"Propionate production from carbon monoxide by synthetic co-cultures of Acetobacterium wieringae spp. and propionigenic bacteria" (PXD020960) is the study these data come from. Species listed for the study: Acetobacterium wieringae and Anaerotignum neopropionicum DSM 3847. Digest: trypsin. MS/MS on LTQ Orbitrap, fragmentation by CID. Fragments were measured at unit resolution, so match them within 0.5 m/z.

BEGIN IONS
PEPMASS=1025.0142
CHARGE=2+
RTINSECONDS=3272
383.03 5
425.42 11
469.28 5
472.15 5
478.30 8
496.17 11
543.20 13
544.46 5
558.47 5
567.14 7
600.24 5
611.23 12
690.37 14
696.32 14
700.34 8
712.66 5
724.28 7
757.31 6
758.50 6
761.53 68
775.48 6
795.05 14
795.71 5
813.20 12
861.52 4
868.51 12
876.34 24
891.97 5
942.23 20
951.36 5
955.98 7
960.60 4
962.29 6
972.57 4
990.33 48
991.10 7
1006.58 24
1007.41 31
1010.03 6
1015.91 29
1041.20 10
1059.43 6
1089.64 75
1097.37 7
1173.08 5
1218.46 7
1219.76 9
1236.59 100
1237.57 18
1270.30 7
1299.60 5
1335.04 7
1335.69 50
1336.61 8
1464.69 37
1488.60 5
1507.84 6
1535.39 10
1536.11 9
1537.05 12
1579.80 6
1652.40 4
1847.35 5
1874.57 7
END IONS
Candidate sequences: {"ELASLAEVFVNDAFGSSHR": "strong, 90%"}
Modified residues: none
Monoisotopic mass: 2047.9963 Da
Matched intensity: 63%
Source protein: Phosphoglycerate kinase (pgk, A0A136WDD3)
Position in protein: 136-154
Species: Anaerotignum neopropionicum
Residues whose order the peaks leave open: E1-A3, S4-A6, G15-R19
Marked peaks:
1236.59	y11
1089.64	y10
761.53	y7
1335.69	y12
990.33	y9
1464.69	y13
1015.91	prec-18^2+
876.34	y8
1237.57	y11 isotope
690.37	y6
696.32	b7-18
543.20	y5
813.20	b8
868.51	y16^2+
496.17	b5-18 or y9^2+
1336.61	y12 isotope
1218.46	y11-18
567.14	b6-18
1059.43	b10
1488.60	b14-18
469.28	y4-17
383.03	b4-18
972.57	y9-18